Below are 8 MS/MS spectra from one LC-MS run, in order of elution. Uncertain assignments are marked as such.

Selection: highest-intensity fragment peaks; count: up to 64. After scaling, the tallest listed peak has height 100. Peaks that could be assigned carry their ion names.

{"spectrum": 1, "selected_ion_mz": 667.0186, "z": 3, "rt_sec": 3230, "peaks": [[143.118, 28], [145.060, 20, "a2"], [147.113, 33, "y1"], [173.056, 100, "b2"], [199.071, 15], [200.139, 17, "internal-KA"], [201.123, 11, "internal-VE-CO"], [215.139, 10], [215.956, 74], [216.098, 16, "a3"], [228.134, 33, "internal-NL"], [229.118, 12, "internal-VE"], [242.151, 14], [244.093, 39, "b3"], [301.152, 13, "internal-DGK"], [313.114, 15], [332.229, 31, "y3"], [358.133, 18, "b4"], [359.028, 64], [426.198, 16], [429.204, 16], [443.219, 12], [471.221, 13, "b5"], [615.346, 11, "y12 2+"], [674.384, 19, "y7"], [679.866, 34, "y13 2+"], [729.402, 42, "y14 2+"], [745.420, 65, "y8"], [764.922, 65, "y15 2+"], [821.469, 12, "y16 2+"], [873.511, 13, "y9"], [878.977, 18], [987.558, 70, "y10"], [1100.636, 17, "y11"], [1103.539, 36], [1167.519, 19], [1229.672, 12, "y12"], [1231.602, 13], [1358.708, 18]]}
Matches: {"N[Deamidated]GANLAVEEINKAGGIDGKK": "95%"}
Theoretical neutral mass: 1998.0382 Da | Error: -2.1 ppm

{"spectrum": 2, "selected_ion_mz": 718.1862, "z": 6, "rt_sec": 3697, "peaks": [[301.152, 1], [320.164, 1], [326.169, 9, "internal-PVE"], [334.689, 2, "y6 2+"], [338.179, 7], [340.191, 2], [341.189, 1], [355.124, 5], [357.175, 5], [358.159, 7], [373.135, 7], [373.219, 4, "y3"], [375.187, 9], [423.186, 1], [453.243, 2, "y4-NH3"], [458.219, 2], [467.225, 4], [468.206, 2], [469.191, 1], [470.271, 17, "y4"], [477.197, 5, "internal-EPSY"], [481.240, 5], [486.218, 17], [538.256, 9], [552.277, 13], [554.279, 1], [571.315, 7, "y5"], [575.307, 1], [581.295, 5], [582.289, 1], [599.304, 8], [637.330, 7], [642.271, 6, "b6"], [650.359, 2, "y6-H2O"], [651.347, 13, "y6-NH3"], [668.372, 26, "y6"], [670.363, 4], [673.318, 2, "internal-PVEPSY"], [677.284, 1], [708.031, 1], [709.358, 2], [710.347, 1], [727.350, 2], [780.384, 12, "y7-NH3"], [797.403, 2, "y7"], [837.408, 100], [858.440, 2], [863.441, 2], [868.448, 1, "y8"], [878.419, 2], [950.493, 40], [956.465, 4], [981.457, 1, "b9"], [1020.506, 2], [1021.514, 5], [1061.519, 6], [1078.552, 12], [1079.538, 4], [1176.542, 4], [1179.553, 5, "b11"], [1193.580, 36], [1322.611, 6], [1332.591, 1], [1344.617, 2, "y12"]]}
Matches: {"TPDQAEPNKPTPPTYETEKPLEPAPVEPSYEAEPTPPTR at M+3": "90%"}
Theoretical neutral mass: 4300.0699 Da

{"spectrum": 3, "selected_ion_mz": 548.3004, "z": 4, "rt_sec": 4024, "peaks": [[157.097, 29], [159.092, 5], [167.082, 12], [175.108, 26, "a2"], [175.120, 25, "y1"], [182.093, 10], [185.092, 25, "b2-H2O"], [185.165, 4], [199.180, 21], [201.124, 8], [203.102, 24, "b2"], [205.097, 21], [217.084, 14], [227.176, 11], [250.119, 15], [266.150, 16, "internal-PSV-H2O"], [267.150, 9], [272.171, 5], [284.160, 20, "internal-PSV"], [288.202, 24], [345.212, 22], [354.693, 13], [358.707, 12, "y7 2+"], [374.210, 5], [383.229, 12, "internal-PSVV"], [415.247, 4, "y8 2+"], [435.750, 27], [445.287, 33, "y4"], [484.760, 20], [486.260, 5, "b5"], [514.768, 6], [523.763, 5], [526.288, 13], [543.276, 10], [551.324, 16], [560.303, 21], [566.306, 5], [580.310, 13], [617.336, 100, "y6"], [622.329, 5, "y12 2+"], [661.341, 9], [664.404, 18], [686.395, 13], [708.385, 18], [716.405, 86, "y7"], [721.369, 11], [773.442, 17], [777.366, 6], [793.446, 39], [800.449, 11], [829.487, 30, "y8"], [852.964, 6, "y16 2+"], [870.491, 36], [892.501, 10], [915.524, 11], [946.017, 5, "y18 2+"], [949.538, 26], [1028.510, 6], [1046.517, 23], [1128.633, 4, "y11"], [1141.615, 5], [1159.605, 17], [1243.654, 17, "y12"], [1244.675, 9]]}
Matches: {"TTPSVVSFKN[Deamidated]GEIIVGDAAKR": "98%"}
Theoretical neutral mass: 2189.1692 Da | Error: +1.5 ppm

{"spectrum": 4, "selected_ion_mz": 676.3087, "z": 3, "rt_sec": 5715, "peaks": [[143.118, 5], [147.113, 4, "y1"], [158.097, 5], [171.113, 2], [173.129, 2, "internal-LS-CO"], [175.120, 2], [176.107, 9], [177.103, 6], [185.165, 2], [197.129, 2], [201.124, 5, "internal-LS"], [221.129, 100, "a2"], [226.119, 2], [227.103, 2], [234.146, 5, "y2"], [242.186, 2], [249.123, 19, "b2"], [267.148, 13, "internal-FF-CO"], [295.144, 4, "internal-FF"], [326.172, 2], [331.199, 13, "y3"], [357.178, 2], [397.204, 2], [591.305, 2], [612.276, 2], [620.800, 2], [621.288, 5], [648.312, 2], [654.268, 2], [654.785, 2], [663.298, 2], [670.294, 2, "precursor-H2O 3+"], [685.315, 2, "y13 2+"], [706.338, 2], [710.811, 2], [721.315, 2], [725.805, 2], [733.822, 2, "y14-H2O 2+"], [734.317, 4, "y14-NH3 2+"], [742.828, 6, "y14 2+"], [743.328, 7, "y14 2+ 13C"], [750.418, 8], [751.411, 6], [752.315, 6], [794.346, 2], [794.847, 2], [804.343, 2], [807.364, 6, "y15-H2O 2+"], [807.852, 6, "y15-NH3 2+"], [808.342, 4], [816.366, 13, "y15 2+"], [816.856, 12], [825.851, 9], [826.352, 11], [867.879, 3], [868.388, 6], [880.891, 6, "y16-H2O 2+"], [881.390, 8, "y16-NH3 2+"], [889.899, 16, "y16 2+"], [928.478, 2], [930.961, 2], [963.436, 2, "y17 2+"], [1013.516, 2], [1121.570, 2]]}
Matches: {"TFFFDETGALSNNTLPSK plus a calcium ion in place of two protons (+37.947 Da), site not determined": "40%"}

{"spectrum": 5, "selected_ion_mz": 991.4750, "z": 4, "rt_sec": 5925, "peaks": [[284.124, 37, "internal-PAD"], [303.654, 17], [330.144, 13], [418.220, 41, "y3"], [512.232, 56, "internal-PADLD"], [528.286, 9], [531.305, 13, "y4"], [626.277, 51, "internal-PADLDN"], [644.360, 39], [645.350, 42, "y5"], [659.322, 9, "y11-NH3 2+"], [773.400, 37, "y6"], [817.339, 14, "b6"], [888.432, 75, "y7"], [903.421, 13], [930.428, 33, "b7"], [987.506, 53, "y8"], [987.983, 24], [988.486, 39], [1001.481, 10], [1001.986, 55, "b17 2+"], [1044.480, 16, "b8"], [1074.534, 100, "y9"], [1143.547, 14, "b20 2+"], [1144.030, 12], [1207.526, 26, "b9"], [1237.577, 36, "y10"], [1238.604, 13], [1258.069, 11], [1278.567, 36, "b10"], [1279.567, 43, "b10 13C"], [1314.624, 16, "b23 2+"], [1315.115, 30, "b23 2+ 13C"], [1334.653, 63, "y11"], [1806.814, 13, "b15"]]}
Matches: {"WSREEEINYAKEN[Deamidated]GVPVPADLDNPYSVDQNLWGR at M+1": "75%", "WSREEEINYAKENGVPVPADLDNPYSVDQNLWGR at M+2": "10%"}
Deamidation and a 13C precursor both add about 1 Da.

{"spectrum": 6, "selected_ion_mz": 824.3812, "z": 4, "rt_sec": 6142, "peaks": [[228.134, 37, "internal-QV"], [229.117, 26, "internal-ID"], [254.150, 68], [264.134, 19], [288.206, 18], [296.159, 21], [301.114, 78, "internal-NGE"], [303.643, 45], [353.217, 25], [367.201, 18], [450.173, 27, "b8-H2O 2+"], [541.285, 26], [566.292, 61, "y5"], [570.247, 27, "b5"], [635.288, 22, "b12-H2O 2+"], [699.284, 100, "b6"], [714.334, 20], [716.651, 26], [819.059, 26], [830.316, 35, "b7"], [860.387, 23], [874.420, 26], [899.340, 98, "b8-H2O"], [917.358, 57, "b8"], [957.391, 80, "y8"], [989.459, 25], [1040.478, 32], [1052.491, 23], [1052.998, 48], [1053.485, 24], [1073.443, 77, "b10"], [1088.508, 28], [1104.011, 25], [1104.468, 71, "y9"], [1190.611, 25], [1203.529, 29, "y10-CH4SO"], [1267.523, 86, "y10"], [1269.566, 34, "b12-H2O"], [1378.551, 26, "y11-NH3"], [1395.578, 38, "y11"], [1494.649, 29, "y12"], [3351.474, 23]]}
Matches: {"HFNNGEMSVGLTVIDGQVQYFDEM[Oxidation]GYQAK at M+1": "90%"}
Theoretical neutral mass: 3292.4805 Da

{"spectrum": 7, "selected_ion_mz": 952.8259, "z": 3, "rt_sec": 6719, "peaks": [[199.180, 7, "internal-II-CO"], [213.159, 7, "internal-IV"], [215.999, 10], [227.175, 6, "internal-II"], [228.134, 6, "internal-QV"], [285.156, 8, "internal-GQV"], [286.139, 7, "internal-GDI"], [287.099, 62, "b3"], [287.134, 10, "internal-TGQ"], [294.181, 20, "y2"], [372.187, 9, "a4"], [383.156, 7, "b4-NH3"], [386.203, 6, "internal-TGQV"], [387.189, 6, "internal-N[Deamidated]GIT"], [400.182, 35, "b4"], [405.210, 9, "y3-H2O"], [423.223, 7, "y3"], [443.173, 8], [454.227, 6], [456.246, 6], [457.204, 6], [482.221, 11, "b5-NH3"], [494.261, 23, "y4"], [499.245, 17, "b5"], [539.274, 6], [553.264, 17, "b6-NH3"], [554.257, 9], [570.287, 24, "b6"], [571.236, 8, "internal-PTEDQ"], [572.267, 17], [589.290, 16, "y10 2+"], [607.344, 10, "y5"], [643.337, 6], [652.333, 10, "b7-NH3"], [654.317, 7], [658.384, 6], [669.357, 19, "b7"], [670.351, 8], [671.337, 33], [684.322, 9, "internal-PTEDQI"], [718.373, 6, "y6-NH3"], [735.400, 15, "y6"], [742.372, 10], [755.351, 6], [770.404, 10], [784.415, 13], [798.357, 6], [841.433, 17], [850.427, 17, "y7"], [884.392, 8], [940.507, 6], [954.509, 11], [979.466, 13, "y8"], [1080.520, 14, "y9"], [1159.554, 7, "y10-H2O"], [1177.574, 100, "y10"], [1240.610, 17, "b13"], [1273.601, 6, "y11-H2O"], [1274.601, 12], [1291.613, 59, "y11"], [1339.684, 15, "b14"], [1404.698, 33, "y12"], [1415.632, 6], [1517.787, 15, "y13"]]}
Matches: {"NGDIVAVN[Deamidated]GITGQVIINPTEDQIAEFK": "90%", "NGDIVAVNGITGQ[Deamidated]VIINPTEDQIAEFK": "5%"}
The peaks do not settle the modification site.
Theoretical neutral mass: 2855.4553 Da | Error: +0.2 ppm

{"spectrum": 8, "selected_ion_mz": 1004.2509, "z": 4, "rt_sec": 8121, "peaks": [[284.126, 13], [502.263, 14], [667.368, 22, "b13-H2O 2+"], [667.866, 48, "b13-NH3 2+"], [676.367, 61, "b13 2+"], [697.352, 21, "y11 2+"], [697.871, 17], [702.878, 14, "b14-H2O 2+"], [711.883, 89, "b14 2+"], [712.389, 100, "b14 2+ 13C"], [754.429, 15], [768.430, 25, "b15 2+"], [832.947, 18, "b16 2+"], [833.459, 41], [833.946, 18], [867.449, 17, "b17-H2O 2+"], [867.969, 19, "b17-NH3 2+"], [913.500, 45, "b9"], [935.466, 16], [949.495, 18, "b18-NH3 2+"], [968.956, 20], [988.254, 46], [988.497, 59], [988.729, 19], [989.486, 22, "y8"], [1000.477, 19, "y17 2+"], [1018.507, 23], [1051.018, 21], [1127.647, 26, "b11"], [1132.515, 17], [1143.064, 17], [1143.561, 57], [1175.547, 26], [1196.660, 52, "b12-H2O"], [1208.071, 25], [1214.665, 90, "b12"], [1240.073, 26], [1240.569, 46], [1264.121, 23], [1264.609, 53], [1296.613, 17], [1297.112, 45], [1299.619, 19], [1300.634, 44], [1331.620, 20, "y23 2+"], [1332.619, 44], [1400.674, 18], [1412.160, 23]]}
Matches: {"RTVALSGLDTLSHALESYVSVM[Oxidation]ASDFTRPWSMEAIR at M+1": "35%"}

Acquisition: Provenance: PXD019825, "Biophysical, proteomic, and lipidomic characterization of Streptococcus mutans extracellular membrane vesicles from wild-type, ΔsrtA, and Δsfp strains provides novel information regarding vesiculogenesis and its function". Biological source: Streptococcus mutans serotype C. Sample conditions: material: cytoplasmic membrane; medium: Terleckyj defined medium; genotype: srtA deletion. Enzymatic digestion was performed using trypsin. Mass spectrometer used: Q Exactive HF.